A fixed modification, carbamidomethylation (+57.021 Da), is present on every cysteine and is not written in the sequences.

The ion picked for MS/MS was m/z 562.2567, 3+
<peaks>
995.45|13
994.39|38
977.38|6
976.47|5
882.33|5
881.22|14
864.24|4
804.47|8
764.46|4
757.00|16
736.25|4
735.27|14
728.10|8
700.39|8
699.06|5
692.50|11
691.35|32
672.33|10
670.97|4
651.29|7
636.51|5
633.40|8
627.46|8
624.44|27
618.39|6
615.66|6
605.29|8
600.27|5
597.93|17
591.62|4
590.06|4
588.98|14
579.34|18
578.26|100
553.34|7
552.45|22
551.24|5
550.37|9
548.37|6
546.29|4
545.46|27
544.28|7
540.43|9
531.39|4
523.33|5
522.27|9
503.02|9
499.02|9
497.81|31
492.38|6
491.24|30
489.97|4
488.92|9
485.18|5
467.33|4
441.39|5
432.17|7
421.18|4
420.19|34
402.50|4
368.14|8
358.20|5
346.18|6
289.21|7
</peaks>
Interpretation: DDNSASYQLISAMNR
P(correct): 99%
Runners-up: -
Mods: none | Chemical formula: C68H109N21O27S | Theoretical neutral mass: 1683.7522 Da | Source protein: UPF0182 protein Rv3193c (Rv3193c, P9WFL3) | Location: 755-769 | Protein's organism: Mycobacterium tuberculosis | Measured neutral mass: 1683.748 Da
Assigned peaks:
mz,ion
289.21,y2
420.19,y3
491.24,y4
578.26,y5
691.35,y6
346.18,y6^2+
804.47,y7
548.37,y9^2+
627.46,y11^2+
670.97,y12^2+
503.02,b5
881.22,b8
994.39,b9
497.81,b9^2+
597.93,b11^2+
633.40,b12^2+
485.18,b5-H2O
735.27,b7-H2O
864.24,b8-NH3
977.38,b9-NH3
488.92,b9-H2O^2+
545.46,b10-H2O^2+
588.98,b11-H2O^2+
624.44,b12-H2O^2+
421.18,y3 isotope
492.38,y4 isotope
579.34,y5 isotope
692.50,y6 isotope
882.33,b8 isotope
995.45,b9 isotope

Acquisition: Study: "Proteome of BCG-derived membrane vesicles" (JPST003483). The sample analysed here came from Mycobacterium tuberculosis variant bovis BCG. The sample: strain: BCG; material: membrane vesicles; extract: SDS-PAGE in-gel tryptic digest. The proteins were cleaved with trypsin. Instrument: LTQ Orbitrap Velos Pro. Fragment m/z values are accurate only to about 0.5.